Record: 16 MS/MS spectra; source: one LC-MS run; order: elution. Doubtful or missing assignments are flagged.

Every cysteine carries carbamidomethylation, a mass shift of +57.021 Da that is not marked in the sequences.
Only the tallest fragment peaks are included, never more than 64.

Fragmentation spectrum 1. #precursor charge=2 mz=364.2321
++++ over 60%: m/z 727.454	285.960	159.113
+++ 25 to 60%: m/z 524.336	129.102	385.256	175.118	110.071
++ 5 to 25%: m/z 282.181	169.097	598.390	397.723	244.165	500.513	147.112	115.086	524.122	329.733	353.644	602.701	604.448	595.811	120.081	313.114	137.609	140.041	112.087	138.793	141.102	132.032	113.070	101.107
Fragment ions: no ion series assigned
First choice: not identified

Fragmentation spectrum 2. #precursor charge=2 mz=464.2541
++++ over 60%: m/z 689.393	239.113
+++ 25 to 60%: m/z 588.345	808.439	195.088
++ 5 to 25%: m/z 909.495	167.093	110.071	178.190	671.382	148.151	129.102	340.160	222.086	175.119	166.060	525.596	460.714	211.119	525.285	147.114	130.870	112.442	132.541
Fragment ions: no ion series assigned
First choice: none found

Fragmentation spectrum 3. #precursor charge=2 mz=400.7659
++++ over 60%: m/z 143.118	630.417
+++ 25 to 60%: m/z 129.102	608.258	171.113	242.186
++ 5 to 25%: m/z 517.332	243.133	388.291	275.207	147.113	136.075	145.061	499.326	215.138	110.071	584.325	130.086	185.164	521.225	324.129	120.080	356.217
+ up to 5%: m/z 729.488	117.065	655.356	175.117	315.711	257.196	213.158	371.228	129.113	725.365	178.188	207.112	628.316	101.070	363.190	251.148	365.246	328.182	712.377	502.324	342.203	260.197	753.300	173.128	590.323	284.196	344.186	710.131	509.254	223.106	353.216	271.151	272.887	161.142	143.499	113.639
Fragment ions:
* 147.11 = y1 +K
* 260.20 = y2 +L
* 388.29 = y3 +K
* 517.33 = y4 +E
* 630.42 = y5 +L
* 315.71 = y5^2
* 729.49 = y6 +V
* 365.25 = y6^2
* 171.11 = b2 +AV
* 284.20 = b3 +L
* 129.10 = y1-H2O
* 130.09 = y1-NH3
* 242.19 = y2-H2O
* 499.33 = y4-H2O
* 143.12 = a2
* 185.16 = internal-VL-CO
* 213.16 = internal-VL
* 215.14 = internal-LE-CO
* 243.13 = internal-LE
* 342.20 = internal-VLE
* 353.22 = internal-LEK-H2O
* 371.23 = internal-LEK
First choice: AVLEKLK - probable, 85% / AVLLEKK - outside chance, 5%
Order taken from the database: none

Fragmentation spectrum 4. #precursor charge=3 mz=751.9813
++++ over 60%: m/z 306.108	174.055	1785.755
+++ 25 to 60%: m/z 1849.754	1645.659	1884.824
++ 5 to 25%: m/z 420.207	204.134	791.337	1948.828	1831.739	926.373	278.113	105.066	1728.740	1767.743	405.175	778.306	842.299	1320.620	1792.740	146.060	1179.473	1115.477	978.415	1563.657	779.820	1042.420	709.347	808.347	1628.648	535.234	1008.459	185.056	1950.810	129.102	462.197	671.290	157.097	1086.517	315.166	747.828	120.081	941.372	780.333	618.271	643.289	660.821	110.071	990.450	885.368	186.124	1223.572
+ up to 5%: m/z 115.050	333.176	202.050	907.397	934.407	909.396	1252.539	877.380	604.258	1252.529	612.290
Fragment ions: no ion series assigned
First choice: no reliable match

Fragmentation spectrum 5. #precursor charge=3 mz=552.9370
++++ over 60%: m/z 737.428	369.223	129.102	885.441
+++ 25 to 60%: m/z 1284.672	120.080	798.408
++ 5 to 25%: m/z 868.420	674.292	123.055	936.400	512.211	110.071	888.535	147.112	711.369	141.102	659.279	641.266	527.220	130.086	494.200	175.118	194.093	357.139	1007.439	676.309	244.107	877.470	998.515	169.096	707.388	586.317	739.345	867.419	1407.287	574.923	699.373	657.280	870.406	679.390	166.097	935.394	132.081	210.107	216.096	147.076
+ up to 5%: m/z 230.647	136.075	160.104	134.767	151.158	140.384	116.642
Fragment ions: no ion series assigned
First choice: unidentified

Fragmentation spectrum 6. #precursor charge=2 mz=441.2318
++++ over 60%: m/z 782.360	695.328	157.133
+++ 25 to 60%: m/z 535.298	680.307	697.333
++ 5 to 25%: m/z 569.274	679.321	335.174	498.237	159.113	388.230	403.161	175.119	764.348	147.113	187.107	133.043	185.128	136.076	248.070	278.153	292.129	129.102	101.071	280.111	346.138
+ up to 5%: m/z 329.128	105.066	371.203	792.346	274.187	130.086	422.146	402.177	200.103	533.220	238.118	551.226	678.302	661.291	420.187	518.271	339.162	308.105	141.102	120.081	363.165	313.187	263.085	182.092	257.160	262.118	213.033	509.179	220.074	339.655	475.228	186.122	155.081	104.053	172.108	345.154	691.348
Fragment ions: no ion series assigned
First choice: unassigned

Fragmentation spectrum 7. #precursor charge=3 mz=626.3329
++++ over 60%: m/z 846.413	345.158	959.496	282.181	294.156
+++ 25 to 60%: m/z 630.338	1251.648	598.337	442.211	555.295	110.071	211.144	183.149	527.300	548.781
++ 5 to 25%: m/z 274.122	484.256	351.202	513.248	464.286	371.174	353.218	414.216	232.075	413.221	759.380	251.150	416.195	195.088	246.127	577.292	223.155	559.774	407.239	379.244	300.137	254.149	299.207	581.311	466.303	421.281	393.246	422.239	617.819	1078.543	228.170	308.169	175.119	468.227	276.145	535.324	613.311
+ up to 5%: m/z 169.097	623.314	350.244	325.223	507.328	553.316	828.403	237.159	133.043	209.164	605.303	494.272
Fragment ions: no ion series assigned
First choice: no reliable match

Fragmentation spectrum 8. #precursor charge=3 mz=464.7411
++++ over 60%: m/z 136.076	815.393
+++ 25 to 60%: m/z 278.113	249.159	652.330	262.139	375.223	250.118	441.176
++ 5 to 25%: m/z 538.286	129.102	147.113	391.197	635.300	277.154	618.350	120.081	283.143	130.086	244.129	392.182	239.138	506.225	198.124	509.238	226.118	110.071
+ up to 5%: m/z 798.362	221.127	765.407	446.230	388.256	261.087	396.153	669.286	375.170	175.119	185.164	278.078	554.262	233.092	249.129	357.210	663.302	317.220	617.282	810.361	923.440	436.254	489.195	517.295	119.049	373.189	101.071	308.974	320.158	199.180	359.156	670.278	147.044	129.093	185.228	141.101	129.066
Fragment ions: no ion series assigned
First choice: none found

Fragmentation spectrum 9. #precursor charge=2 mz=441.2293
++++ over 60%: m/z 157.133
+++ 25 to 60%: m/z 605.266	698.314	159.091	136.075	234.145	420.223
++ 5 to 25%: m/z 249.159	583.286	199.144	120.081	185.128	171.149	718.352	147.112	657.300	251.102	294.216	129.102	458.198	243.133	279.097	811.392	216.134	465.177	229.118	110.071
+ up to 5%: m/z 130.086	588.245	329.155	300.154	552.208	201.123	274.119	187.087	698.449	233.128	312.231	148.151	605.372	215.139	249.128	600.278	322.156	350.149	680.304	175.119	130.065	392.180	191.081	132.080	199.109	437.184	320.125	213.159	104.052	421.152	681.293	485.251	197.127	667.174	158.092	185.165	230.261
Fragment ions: no ion series assigned
First choice: not identified

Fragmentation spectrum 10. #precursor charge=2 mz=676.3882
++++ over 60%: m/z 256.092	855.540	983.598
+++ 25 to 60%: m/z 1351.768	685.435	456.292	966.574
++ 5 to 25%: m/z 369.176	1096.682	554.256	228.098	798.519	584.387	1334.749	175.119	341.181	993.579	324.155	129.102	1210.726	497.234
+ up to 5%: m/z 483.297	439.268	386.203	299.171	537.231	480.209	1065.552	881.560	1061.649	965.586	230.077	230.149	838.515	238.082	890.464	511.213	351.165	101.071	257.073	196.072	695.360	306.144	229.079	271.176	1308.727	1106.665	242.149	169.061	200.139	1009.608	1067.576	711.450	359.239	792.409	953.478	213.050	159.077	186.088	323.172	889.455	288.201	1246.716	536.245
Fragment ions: no ion series assigned
First choice: not identified

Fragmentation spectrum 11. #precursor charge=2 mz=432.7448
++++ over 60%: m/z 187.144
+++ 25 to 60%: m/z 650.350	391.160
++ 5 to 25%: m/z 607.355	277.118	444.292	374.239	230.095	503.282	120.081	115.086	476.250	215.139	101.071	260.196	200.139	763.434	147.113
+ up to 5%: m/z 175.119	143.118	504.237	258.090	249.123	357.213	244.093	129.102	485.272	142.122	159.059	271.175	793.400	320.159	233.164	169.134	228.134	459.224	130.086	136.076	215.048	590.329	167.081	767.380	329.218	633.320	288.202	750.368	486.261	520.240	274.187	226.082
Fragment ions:
* 147.11 = y1 +K
* 503.28 = y5
* 650.35 = y6 +F
* 763.43 = y7 +L
* 215.14 = b2 +TL
* 129.10 = y1-H2O
* 130.09 = y1-NH3
* 485.27 = y5-H2O
* 633.32 = y6-NH3
* 187.14 = a2
* 228.13 = internal-GVA
* 120.08 = immonium F
First choice: TLFGVAEK - favoured, 70% / something unlisted - outside chance, 30%

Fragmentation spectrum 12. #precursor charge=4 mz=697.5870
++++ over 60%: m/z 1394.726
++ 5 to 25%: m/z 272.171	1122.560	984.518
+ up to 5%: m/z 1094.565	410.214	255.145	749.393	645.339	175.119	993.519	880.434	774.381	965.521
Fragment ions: no ion series assigned
First choice: unknown

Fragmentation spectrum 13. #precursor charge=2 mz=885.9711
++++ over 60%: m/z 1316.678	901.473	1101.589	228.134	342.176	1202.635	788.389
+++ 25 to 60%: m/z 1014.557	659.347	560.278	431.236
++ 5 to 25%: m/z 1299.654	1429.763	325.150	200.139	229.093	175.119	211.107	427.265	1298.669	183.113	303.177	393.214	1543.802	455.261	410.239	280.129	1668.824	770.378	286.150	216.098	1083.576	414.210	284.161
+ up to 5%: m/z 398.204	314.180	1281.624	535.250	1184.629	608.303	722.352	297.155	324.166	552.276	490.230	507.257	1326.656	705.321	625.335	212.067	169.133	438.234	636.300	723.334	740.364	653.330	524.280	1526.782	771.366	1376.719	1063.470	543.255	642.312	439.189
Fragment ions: no ion series assigned
First choice: not identified

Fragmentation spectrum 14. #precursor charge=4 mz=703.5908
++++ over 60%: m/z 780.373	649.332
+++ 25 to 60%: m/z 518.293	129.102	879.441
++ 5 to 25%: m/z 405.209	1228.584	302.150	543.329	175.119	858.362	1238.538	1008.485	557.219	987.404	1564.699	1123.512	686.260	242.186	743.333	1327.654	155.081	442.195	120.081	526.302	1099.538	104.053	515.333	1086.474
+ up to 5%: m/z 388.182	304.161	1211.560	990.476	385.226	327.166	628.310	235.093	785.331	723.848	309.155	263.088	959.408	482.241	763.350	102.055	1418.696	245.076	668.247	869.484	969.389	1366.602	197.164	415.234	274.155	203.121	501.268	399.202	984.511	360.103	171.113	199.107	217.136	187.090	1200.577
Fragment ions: no ion series assigned
First choice: unidentified

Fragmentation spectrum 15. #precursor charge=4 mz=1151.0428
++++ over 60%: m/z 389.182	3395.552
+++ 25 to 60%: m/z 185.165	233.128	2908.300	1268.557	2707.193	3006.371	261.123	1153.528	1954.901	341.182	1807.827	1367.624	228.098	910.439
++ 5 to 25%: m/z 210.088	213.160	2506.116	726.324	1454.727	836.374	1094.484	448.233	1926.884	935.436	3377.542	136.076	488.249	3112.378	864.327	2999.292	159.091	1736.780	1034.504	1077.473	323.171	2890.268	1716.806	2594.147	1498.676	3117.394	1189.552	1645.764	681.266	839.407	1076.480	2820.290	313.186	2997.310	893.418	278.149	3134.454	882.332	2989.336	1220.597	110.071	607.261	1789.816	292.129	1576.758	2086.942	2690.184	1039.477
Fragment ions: no ion series assigned
First choice: unassigned

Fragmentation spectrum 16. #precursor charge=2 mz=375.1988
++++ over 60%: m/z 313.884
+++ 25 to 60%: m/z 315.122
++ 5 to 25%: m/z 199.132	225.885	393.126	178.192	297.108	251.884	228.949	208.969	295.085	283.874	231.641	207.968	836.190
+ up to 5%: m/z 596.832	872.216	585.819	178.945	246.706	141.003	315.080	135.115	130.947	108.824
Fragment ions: no ion series assigned
First choice: unassigned

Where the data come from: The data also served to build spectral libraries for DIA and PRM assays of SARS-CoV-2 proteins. Cleavage enzyme: trypsin. The spectra were recorded on Orbitrap Fusion Lumos.